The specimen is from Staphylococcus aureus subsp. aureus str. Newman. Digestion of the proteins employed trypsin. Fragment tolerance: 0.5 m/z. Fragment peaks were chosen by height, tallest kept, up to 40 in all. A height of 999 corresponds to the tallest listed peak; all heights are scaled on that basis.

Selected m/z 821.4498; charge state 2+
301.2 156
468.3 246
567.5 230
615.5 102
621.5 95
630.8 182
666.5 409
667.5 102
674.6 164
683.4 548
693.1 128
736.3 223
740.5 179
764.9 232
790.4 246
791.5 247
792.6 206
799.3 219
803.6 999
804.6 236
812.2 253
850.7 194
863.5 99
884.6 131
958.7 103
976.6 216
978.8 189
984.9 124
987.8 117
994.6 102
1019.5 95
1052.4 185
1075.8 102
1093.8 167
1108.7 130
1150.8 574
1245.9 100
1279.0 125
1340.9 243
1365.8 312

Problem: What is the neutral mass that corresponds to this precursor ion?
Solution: Neutral mass = 2 × (m/z − 1.00728) = 1640.885 Da.

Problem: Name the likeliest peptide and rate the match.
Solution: IYSQGDQAIVVAIEK[+8.0142] [high, 99%]

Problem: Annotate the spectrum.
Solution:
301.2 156 ?
468.3 246 y4
567.5 230 y5
615.5 102 ?
621.5 95 ?
630.8 182 ?
666.5 409 y6
667.5 102 y6 13C
674.6 164 y13-H2O^2
683.4 548 y13^2
693.1 128 ?
736.3 223 ?
740.5 179 ?
764.9 232 y14^2
790.4 246 ?
791.5 247 ?
792.6 206 ?
799.3 219 ?
803.6 999 ?
804.6 236 ?
812.2 253 ?
850.7 194 y8
863.5 99 b8
884.6 131 ?
958.7 103 ?
976.6 216 b9
978.8 189 y9
984.9 124 ?
987.8 117 ?
994.6 102 ?
1019.5 95 ?
1052.4 185 ?
1075.8 102 y10-H2O or b10
1093.8 167 y10
1108.7 130 ?
1150.8 574 y11
1245.9 100 b12
1279.0 125 y12
1340.9 243 b13-H2O
1365.8 312 y13

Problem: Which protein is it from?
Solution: Uncharacterized protein (NWMN_0685, A0A0H3K7J3), residues 3 to 17.